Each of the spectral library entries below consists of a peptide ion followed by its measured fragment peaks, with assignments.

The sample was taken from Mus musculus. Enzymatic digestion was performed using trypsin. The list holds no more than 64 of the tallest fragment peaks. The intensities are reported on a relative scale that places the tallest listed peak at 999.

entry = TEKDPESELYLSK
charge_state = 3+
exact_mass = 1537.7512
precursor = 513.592
idx,m/z,intensità,assegnazione
1,101.071,62,
2,102.055,255,immonium E
3,110.071,116,
4,120.081,999,
5,129.102,460,y1-H2O
6,136.076,433,immonium Y
7,140.070,67,
8,147.112,156,y1
9,175.119,378,
10,185.091,78,
11,199.180,91,
12,201.123,66,
13,203.102,260,a2
14,212.589,62,
15,216.134,77,y2-H2O
16,217.080,125,
17,226.117,68,
18,227.101,105,
19,227.139,195,
20,227.174,73,
21,231.096,122,b2
22,233.165,680,
23,234.143,346,y2
24,240.134,62,
25,244.130,64,
26,249.159,69,
27,261.158,287,
28,271.175,101,
29,277.152,124,
30,330.163,113,int SEL
31,336.660,130,
32,340.222,60,
33,341.179,72,b3-H2O
34,347.229,248,y3
35,348.185,62,
36,355.161,63,
37,384.259,100,
38,435.214,82,
39,436.219,134,
40,442.231,67,
41,470.220,109,int EKDP
42,474.217,238,b4
43,501.247,57,
44,510.294,281,y4
45,519.232,61,
46,553.260,67,b5-H2O
47,557.253,73,
48,564.259,59,
49,565.267,84,
50,566.264,84,
51,571.267,96,b5
52,623.377,218,y5
53,651.289,132,
54,652.297,280,
55,653.298,311,
56,735.393,158,y6-NH3
57,748.373,98,
58,752.417,100,y6
59,764.373,116,
60,765.384,483,
61,766.383,780,
62,839.452,193,y7
63,879.463,171,
64,1065.543,84,y9
//
Conf.: 99%

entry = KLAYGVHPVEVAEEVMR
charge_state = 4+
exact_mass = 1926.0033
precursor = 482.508
idx,m/z,intensità,assegnazione
1,102.055,428,immonium E
2,104.053,79,immonium M
3,110.072,170,immonium H
4,120.081,149,
5,129.102,524,
6,130.050,51,
7,130.087,42,
8,136.076,96,immonium Y
9,147.113,60,
10,155.118,46,
11,158.092,49,y1-NH3
12,169.133,91,int PV-CO
13,173.093,52,int AE-CO
14,174.070,34,
15,175.119,415,y1
16,183.113,60,
17,197.128,82,int PV
18,201.087,82,int AE
19,201.122,53,int VE-CO
20,203.119,54,y3 2+
21,209.103,79,
22,229.118,44,int VE
23,241.081,67,int EE-H2O
24,242.186,58,b2
25,259.091,46,int EE
26,289.133,128,y2-NH3
27,306.159,477,y2
28,326.171,132,int PVE
29,340.151,46,
30,385.221,116,b7 2+
31,405.227,504,y3
32,411.162,44,
33,425.238,58,b8-NH3 2+
34,433.746,48,b8 2+
35,469.284,200,
36,516.259,122,y4-H2O
37,518.266,36,
38,528.256,67,
39,533.805,110,
40,534.269,591,y4
41,539.292,83,b10-NH3 2+
42,547.803,999,b10 2+
43,583.340,139,
44,597.337,335,b11 2+
45,615.860,36,
46,627.287,67,
47,632.380,55,b6
48,632.855,127,b12 2+
49,641.338,37,
50,645.302,221,y5-H2O
51,646.296,56,
52,663.312,442,y5
53,697.380,61,b13 2+
54,716.340,39,y6-H2O
55,734.348,95,y6
56,741.444,48,a7
57,769.435,296,b7
58,782.385,38,
59,853.418,115,
60,952.490,68,
61,966.507,74,
62,1023.521,38,
63,1065.578,34,
64,1094.607,54,b10
//
Conf.: 99%